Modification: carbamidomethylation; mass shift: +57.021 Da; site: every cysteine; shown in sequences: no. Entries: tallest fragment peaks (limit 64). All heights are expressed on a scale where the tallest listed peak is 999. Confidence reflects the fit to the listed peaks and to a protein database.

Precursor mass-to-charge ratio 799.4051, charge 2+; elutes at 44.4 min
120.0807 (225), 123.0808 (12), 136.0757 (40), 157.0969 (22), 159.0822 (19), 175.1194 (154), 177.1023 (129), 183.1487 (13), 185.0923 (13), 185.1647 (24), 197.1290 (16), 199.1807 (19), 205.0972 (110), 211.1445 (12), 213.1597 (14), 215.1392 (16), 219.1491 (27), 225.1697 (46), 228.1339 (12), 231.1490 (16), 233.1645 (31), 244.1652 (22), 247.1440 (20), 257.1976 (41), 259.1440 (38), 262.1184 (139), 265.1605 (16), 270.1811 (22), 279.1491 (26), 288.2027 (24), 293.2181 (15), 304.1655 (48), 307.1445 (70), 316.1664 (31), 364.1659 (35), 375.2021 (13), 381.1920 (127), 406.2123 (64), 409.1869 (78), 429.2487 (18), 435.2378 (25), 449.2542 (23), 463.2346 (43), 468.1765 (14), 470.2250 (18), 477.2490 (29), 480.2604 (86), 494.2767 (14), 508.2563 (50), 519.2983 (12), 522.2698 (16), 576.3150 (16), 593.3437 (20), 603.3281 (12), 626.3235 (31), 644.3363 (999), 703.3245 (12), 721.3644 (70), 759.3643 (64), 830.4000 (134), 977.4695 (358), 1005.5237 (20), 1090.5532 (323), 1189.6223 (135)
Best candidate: GFGFVIFADPSVADR, 99%
Calculated monoisotopic mass: 1596.7936 Da
Share of listed intensity explained: 77%
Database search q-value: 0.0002
Explained peaks: 175.1194 [y1], 644.3363 [y6], 759.3643 [y7], 830.4000 [y8], 977.4695 [y9], 1090.5532 [y10], 1189.6223 [y11], 205.0972 [b2], 262.1184 [b3], 409.1869 [b4], 508.2563 [b5], 626.3235 [y6-H2O], 603.3281 [b6-H2O], 177.1023 [a2], 381.1920 [a4], 480.2604 [a5], 157.0969 [internal-PS-CO], 185.0923 [internal-PS], 185.1647 [internal-VI-CO], 213.1597 [internal-VI], 219.1491 [internal-FV-CO], 247.1440 [internal-FV], 304.1655 [internal-GFV], 470.2250 [internal-PSVAD], 120.0807 [imm. F]

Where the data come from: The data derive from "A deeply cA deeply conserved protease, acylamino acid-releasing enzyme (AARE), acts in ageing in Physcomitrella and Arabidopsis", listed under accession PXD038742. Recorded for this sample: organism: Physcomitrella patens. The protease here was trypsin. MS instrument: Q Exactive.